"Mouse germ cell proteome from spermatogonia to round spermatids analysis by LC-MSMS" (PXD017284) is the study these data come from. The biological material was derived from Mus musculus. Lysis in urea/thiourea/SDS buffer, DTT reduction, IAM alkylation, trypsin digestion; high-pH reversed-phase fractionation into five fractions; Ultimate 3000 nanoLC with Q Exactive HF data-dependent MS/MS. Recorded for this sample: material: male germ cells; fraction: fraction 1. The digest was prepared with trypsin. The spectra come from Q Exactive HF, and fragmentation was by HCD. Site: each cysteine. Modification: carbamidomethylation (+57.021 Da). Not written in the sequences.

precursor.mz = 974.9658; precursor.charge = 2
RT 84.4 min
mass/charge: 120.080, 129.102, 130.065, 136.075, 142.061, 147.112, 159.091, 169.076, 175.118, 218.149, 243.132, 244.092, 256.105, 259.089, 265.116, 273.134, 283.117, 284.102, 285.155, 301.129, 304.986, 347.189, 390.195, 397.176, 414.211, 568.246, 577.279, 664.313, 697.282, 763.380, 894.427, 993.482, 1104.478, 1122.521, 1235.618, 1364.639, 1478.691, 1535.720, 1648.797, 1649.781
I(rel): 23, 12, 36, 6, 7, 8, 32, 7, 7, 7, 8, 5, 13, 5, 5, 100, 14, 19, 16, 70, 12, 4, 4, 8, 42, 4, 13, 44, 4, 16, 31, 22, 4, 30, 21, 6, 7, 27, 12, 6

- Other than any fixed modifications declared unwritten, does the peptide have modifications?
  No reportable modification.

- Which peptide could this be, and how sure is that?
  NWLGNEIEVMVSTEEAK, probability 0.99

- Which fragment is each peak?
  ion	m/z
y1-H2O	129.102
y1	147.112
immonium W	159.091
y2	218.149
int EI	243.132
int NE	244.092
int EE	259.089
a2	273.134
b2-H2O	283.117
b2-NH3	284.102
int LGN	285.155
b2	301.129
y3	347.189
b3	414.211
b5-NH3	568.246
y5	577.279
y6	664.313
b6-NH3	697.282
y7	763.380
y8	894.427
y9	993.482
y10	1122.521
y11	1235.618
y12	1364.639
y13	1478.691
y14	1535.720
y15	1648.797

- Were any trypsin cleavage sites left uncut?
  It has none.

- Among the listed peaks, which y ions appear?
  y1, y2, y3, y5, y6, y7, y8, y9, y10, y11, y12, y13, y14 and y15.

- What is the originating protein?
  Chromosome-associated kinesin KIF4 (Kif4, P33174), residues 746 to 762.